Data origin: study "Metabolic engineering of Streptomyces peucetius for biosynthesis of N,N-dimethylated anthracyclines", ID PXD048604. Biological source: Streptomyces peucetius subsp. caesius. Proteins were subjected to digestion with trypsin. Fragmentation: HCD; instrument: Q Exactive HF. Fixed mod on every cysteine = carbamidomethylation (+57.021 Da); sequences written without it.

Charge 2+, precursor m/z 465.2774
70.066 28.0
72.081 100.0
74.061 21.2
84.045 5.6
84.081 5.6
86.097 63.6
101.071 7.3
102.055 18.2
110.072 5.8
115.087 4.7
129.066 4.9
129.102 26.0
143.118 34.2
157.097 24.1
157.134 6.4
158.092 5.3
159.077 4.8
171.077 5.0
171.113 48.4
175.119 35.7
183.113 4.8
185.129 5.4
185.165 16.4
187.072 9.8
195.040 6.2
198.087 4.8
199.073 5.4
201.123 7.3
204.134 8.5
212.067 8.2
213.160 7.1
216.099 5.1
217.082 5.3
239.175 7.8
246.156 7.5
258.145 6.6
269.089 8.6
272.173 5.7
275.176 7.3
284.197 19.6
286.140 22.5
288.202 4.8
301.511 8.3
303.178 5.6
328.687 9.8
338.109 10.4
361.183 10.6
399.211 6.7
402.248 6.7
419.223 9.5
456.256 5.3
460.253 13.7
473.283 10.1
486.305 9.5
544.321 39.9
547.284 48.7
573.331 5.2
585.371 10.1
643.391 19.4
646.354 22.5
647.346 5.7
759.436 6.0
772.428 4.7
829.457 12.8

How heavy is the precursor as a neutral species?
Taking the proton mass 1.00728 off the m/z and then multiplying by 2 gives 928.540 Da.

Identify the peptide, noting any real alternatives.
VALVGASGAGK (prob. 99%)

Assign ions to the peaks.
y2 = 204.134 | y3 = 275.176 | y5 = 419.223 | y7 = 547.284 | y8 = 646.354 | y9 = 759.436 | b2 = 171.113 | b3 = 284.197 | y1-H2O = 129.102 | y3-NH3 = 258.145 | a2 = 143.118 | internal-GA-CO = 101.071 | internal-GA = 129.066 | internal-AL-CO = 157.134 | internal-AS = 159.077 | internal-AL = 185.129 | internal-LV-CO = 185.165 | internal-GAS-H2O = 198.087 | internal-LV = 213.160 | internal-GAS = 216.099 | imm(V) = 72.081 | imm(K-NH3) = 84.081 | imm(L/I) = 86.097
Probably co-isolated: VGEVAANIR [z=2] - b2 = 157.097 | y1 = 175.119 | b3 = 286.140 | y2 = 288.202 | y3 = 402.248 | y4 = 473.283 | y5 = 544.321 | y6 = 643.391 | y7 = 772.428 | y8 = 829.457